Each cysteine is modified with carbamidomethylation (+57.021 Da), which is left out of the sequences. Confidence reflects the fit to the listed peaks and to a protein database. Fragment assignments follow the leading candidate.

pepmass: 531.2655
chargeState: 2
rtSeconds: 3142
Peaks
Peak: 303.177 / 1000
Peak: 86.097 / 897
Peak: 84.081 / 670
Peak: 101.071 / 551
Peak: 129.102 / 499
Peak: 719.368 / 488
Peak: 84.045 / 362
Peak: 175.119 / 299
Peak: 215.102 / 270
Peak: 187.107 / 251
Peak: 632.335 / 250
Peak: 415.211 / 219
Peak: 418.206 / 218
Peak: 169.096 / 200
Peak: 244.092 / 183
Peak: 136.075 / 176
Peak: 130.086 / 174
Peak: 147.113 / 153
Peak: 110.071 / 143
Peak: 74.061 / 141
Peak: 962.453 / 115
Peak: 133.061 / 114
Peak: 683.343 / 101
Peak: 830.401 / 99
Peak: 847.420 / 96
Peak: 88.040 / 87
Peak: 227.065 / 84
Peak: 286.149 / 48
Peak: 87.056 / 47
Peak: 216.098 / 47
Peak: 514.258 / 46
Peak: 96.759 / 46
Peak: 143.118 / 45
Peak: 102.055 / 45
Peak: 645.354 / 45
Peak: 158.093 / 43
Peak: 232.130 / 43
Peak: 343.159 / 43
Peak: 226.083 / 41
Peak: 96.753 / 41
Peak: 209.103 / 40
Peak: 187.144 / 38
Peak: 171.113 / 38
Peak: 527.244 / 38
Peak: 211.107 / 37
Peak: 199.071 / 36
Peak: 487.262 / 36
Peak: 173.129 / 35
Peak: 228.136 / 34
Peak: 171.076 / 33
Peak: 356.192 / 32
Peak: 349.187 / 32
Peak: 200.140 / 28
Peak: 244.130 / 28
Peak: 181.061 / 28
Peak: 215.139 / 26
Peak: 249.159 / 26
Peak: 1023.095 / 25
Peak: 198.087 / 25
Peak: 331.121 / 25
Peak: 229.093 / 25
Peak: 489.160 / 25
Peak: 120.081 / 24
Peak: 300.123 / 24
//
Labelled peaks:
m/z 74.061: imm(T)
m/z 84.045: imm(Q-NH3)
m/z 86.097: imm(L/I)
m/z 88.040: imm(D)
m/z 101.071: imm(Q)
m/z 158.093: y1-NH3
m/z 175.119: y1
m/z 187.107: a2
m/z 187.144: TL-CO internal
m/z 198.087: QS-H2O internal
m/z 215.102: b2
m/z 215.139: TL internal
m/z 216.098: QS internal
m/z 244.092: DQ internal
m/z 286.149: y2-NH3
m/z 303.177: y2
m/z 343.159: b3
m/z 415.211: y7-H2O++
m/z 418.206: y3
m/z 514.258: y4-NH3
m/z 632.335: y5
m/z 719.368: y6
m/z 830.401: y7-NH3
m/z 847.420: y7
m/z 962.453: y8
Candidate: VDQSTLDQR (0.99)
Modified residues: none; Elemental formula: C42H72N14O18; Theoretical neutral mass: 1060.5149 Da; Precursor error: +1.5 ppm; Bonds covered: 7 of 8; Observed mass: 1060.516 Da

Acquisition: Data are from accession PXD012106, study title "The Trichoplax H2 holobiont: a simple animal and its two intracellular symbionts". This sample is of Trichoplax sp. H2 origin. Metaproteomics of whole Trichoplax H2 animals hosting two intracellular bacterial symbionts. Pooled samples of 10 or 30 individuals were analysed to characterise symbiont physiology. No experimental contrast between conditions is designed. Conditions of this sample: material: whole animals. enzyme=trypsin. Mass spectrometer Q Exactive, fragmentation HCD.